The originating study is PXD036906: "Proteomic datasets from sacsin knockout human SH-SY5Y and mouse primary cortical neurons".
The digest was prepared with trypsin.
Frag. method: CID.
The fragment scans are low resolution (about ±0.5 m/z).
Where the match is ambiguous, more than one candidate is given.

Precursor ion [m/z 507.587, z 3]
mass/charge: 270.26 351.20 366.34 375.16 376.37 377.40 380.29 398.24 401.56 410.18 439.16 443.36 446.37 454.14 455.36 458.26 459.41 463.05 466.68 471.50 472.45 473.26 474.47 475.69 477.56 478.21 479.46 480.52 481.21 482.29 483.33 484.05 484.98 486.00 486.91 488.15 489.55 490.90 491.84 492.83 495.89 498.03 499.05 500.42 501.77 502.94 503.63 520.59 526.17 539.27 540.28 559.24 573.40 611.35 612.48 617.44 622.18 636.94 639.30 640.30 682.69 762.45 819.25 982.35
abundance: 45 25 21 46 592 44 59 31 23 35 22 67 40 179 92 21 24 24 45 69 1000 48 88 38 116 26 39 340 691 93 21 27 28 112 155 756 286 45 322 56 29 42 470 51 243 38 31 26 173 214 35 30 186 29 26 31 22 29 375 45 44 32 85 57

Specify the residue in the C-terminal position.
K, that is, lysine.

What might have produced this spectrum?
[+229.1629]-C[+57.0215]NEEGYYK[+229.1629]
P(correct): 0.90
Also possible: nothing close

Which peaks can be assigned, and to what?
376.37 is y1, 491.84 is b6 2+, 501.77 is parent-H2O 3+, 539.27 is y2, 573.40 is b7 2+, 819.25 is b5, 380.29 is y4 2+, 982.35 is b6, 377.40 is y1 13C, 540.28 is y2 13C

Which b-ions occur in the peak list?
b5, b6 and b7.

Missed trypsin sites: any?
The peptide contains none.

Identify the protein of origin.
Testican-1 (Spock1, Q62288), residues 340 to 347.

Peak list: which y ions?
y1, y2 and y4.